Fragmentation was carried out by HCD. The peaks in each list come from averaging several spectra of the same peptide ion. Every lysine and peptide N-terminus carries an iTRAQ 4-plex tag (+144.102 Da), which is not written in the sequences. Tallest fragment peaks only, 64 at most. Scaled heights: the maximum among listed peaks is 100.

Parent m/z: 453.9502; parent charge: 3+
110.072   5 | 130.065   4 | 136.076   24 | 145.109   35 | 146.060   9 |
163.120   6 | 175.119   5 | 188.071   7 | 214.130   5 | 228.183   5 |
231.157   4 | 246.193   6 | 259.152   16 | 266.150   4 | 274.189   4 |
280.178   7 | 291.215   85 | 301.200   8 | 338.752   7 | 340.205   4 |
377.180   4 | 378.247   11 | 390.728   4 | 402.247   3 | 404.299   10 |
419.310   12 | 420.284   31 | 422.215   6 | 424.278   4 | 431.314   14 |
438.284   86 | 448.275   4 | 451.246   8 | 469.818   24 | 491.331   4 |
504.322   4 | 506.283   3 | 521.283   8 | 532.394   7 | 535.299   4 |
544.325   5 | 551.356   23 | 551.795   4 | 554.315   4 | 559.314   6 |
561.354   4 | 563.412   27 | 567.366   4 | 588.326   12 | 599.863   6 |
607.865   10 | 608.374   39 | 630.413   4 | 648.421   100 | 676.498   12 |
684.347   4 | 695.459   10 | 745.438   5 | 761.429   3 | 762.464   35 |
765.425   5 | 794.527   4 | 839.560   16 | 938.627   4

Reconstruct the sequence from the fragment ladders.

Precursor m/z = 453.9502, charge = 3+, neutral mass = 1358.829 Da.

y series, C-terminal end first, starting from the mass of water plus a proton (19.018):
y1 291.215: +272.197 = K(+144.10)
y2 563.412: +272.197 = K(+144.10)
y3 676.498: +113.086 = L/I
y4 839.560: +163.062 = Y
y5 938.627: +99.067 = V
Remainder from the last y ion to MH+: 421.21 = a gap (could be N + Y, after taking off the terminal +144.10, in either order)

The b ions, taken from the N-terminus, build up from a proton (1.007):
b1 259.152: +258.145 = N with the terminal +144.10
b2 422.215: +163.063 = Y
b3 521.283: +99.068 = V
b4 684.347: +163.064 = Y
Remaining mass between the last b ion and MH+ - H2O: 657.48 = a gap that this step does not resolve

For the matched peptide, NYVYIKK, the calculated mass is 1358.829 Da. These steps cannot tell L from I.

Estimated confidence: secure, 99%
Fragment matches:
648.421: internal VYIK
291.215: y1
145.109: intact tag
420.284: y4(2+)
563.412: y2
469.818: y5(2+)
136.076: Imm-Y
839.560: y4
259.152: b1
676.498: y3
521.283: b3
338.752: y3(2+)
422.215: b2
448.275: parent-NH3(3+)
938.627: y5
684.347: b4
274.189: y1-NH3
231.157: a1